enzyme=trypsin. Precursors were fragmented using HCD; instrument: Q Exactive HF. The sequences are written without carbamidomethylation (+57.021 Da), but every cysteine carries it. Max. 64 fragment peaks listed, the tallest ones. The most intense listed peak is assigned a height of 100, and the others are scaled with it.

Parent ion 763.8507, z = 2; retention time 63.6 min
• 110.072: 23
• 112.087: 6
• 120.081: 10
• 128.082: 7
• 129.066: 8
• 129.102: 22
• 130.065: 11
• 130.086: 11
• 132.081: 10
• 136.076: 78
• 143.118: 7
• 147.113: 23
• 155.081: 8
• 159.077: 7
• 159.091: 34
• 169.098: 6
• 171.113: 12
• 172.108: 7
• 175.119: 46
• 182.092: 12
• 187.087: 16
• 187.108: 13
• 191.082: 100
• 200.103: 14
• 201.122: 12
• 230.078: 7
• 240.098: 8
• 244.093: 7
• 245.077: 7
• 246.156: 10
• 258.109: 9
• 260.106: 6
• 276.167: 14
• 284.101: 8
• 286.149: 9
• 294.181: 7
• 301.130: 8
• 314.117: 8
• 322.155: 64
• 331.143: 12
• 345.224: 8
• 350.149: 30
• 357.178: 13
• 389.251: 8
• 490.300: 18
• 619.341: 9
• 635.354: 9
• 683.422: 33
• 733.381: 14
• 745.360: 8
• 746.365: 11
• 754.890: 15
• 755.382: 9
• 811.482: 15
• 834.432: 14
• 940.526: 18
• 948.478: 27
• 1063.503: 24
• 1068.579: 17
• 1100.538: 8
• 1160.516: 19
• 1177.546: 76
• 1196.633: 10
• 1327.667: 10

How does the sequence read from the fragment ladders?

Precursor m/z = 763.8507, charge = 2+, neutral mass = 1525.687 Da.

y series, read from the C-terminus, beginning at water plus a proton (19.018):
y1 175.119: +156.101 = R
y2 276.167: +101.048 = T
y3 389.251: +113.084 = L/I
y4 490.300: +101.049 = T
y5 619.341: +129.041 = E
y6 733.381: +114.040 = N
y7 834.432: +101.051 = T
y8 948.478: +114.046 = N
y9 1063.503: +115.025 = D
y10 1177.546: +114.043 = N
Intact peptide (MH+) less the final y ion: 349.15 = a gap consistent with W + Y

Reading, N- to C-terminus: [349.15]NDNTNETLTR (unresolved stretches are given as masses). Read L as L or I.

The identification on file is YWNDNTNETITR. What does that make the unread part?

349.15: YW, 349.143 by calculation
Whole peptide: calculated 1525.680 Da, measured 1525.687.

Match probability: 0.99
Marked peaks: 136.076 is immonium Y, 1177.546 is y10, 322.155 is a2, 175.119 is y1, 159.091 is immonium W, 350.149 is b2, 948.478 is y8, 1063.503 is y9, 1160.516 is y10-NH3, 490.300 is y4, 733.381 is y6, 834.432 is y7, 276.167 is y2, 619.341 is y5, 389.251 is y3, 301.130 is int WN, 230.078 is int ND, 244.093 is int NE, 112.087 is immonium R-NH3
Likely co-fragmented peptide: QAMQQEQPLQVAR/2 at m/z 763.89, with 200.103 is b2, 246.156 is y2, 331.143 is b3, 345.224 is y3, 683.422 is y6, 811.482 is y7, 940.526 is y8, 1068.579 is y9, 1196.633 is y10